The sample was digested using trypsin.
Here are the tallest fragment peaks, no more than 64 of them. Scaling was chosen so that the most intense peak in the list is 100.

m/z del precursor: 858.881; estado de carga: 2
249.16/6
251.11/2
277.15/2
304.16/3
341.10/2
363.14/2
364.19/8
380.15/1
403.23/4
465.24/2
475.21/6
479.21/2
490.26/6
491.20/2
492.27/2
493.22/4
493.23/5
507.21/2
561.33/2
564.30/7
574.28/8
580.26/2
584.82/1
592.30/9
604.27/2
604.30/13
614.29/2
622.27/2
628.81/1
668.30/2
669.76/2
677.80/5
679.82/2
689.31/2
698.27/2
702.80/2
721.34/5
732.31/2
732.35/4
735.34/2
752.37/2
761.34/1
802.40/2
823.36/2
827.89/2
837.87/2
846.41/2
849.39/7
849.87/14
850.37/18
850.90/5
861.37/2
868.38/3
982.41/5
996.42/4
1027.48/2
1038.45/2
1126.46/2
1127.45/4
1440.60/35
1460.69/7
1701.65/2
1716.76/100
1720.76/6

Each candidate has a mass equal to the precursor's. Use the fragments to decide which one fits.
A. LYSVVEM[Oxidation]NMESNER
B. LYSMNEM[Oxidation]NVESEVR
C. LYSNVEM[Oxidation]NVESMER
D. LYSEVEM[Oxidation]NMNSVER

D, LYSEVEM[Oxidation]NMNSVER. Match counts for b and y ions: 4 for A, 5 for B, 4 for C and 15 for D.

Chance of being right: 99%
Fragment assignments: 249.16 a(2)+, 277.15 b(2)+, 304.16 y(2)+, 364.19 b(3)+, 403.23 y(3)+, 475.21 b(4)-H2O+, 479.21 internal YSEV, 490.26 y(4)+, 493.23 b(4)+, 564.30 a(5)+, 574.28 b(5)-H2O+, 592.30 b(5)+, 604.30 y(5)+, 721.34 b(6)+, 735.34 y(6)+, 849.39 y(7)+, 849.87 precursor-H2O++, 850.37 precursor-NH3++, 868.38 b(7)+, 982.41 b(8)+, 996.42 y(8)+, 1440.60 y(12)+, 1716.76 precursor+